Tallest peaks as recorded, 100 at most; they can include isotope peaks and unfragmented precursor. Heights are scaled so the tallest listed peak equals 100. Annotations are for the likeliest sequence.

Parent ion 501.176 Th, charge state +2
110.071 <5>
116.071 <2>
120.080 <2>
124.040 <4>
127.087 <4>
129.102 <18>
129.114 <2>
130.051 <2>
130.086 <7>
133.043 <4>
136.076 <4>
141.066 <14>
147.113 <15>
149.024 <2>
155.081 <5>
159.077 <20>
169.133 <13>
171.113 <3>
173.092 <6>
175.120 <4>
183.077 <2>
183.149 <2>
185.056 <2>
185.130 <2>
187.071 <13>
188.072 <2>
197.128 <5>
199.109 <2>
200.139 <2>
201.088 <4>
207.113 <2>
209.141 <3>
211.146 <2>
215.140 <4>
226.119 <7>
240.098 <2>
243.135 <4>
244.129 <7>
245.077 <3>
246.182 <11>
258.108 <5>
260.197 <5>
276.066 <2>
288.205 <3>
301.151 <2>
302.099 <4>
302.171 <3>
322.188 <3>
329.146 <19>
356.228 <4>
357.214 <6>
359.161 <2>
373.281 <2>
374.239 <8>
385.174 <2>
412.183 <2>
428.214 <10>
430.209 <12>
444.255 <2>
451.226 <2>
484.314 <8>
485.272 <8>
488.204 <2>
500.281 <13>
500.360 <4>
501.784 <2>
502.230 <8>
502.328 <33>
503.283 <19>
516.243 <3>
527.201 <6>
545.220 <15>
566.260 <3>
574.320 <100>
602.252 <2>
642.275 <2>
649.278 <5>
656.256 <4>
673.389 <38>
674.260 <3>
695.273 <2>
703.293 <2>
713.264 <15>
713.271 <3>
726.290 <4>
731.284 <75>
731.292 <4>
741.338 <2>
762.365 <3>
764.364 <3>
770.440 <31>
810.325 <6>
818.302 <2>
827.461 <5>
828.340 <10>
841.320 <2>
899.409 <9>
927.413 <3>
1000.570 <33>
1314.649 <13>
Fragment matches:
175.120: y1
322.188: y2
451.226: y3
566.260: y4
726.290: y5
841.320: y6
276.066: b2
133.043: a1
120.080: imm(F)
129.114: imm(R)
Matches:
#1 C[Carbamidomethyl]DC[Carbamidomethyl]DEFR (fairly confident)
PTMs: carbamidomethylation on C1 and carbamidomethylation on C3 | Theoretical neutral mass: 1000.3379 Da | Share of listed intensity explained: 3% | Cleavages seen: 6 of 6 | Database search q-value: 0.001 | Specificity: one end was not made by the enzyme | Stretches of unproven order: none

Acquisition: The sample analysed here came from Homo sapiens. Proteolysis was carried out with trypsin. Instrument = LTQ Orbitrap Elite. Fragment peaks have been charge-reduced to 1+ wherever their charge could be determined.